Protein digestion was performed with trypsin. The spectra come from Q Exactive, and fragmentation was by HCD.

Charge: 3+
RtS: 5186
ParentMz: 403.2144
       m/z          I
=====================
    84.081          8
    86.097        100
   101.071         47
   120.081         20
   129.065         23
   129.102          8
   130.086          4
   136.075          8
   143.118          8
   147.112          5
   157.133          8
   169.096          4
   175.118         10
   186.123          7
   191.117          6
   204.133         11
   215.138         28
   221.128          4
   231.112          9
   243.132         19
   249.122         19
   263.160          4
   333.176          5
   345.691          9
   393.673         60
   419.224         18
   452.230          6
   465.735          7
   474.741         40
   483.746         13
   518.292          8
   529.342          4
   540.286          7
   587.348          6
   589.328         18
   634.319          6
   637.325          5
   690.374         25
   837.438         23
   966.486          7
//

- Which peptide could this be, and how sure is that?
  GAIEFTAK[+57.0215]EGK
Confidence: fairly confident, 90%
Other possibilities: nothing close

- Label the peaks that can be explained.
  84.08 K-NH3 immonium; 86.10 L/I immonium; 101.07 a2; 120.08 F immonium; 129.07 b2; 129.10 y1-H2O; 130.09 y1-NH3; 147.11 y1; 186.12 y2-H2O; 204.13 y2; 215.14 int(IE-CO); 221.13 int(FT-CO); 231.11 int(FT-H2O); 243.13 int(IE); 249.12 int(FT); 333.18 y3; 345.69 y6++; 419.22 y7++; 474.74 y8-H2O++; 483.75 y8++; 518.29 y4; 540.29 y9++; 589.33 y5; 690.37 y6; 837.44 y7; 966.49 y8

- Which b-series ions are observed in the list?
  b2.